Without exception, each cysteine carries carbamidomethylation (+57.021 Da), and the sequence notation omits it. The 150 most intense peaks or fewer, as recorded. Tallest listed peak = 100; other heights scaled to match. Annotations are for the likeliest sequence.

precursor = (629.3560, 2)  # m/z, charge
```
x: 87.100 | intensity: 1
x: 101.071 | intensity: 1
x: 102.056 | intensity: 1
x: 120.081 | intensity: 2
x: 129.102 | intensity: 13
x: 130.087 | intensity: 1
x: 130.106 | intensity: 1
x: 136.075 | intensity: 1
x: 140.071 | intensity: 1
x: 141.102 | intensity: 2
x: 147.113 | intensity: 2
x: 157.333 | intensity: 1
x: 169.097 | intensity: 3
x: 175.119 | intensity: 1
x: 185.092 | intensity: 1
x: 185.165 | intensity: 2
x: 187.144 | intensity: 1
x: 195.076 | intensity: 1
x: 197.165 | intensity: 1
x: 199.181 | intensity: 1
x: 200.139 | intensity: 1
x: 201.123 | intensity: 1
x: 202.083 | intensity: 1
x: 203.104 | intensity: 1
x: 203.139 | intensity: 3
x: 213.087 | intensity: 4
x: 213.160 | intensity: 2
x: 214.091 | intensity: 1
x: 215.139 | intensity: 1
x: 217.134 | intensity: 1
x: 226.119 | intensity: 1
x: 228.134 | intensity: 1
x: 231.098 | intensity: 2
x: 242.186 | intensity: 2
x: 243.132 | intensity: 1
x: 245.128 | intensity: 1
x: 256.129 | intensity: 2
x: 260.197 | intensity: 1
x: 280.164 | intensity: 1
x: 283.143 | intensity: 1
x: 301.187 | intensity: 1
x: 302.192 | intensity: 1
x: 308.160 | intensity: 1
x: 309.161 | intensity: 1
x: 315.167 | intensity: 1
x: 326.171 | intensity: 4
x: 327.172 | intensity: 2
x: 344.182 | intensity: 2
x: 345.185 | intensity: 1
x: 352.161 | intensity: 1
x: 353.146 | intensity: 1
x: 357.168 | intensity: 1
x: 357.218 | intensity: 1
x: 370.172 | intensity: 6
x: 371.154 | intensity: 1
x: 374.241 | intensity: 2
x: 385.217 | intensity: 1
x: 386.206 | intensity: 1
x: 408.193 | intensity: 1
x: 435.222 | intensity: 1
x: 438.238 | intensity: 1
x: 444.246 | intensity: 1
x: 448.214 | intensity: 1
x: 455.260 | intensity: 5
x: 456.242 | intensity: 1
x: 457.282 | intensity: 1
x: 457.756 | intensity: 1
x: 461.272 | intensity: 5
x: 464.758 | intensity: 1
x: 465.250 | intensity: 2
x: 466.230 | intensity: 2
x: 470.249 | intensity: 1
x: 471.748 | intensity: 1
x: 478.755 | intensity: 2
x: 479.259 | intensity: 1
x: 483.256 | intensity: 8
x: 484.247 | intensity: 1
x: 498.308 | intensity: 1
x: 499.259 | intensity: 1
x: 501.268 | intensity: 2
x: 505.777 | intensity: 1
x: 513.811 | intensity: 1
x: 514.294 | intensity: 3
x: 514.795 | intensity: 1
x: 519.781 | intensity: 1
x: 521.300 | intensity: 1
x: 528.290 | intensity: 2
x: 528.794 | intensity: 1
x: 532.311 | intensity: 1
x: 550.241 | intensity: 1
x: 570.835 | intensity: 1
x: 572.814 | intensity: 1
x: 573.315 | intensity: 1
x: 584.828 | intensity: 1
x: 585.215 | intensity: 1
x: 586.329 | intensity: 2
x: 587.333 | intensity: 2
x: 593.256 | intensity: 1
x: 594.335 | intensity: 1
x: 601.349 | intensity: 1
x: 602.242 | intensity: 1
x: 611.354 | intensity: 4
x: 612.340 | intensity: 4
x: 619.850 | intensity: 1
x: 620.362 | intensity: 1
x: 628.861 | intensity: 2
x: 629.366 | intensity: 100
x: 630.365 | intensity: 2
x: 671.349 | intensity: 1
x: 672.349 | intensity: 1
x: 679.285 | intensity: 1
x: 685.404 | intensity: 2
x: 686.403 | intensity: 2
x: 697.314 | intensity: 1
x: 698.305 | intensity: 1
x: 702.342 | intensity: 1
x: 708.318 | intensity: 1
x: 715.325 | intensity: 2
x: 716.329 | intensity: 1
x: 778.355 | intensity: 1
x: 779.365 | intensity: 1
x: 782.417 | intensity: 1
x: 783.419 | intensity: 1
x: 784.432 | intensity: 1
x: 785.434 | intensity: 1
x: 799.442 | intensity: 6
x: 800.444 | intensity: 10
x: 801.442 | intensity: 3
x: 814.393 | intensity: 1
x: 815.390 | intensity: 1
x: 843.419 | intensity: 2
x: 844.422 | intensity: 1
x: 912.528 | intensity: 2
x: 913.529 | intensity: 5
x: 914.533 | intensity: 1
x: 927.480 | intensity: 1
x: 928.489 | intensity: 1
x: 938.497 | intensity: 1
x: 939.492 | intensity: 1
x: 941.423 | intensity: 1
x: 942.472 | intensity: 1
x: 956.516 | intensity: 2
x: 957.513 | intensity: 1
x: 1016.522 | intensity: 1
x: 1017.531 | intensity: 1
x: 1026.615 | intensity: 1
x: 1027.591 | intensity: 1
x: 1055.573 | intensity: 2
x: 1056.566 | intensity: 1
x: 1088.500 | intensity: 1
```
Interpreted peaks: y2 +LA (203.139) | y9 (1016.522) | y10++ +K (572.814) | b2 +IK (242.186) | b6 (715.325) | b7 +K (843.419) | b8++ +I (478.755) | b9 +V (1055.573) | b9++ (528.290) | b10++ +L (584.828) | b6-H2O (697.314) | b6-NH3 (698.305) | b8-H2O (938.497) | b9-NH3++ (519.781) | immonium E (102.056) | b8++ 13C (479.259) | b9++ 13C (528.794) | y10++ 13C (573.315) | b6 13C (716.329) | b7 13C (844.422) | y9 13C (1017.531)
Suggested sequence: IKDEDNKIVLA
Certainty: strong, 90%
Molecular formula: C55H96N14O19
Calculated monoisotopic mass: 1256.6976 Da
Cleavages seen: 7 of 10
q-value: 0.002

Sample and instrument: Taxon: Segatella baroniae B14. The sample: strain: B14; material: cells; medium: M2-B. The protein sample was treated with trypsin for digestion. Acquired on Q Exactive HF with HCD.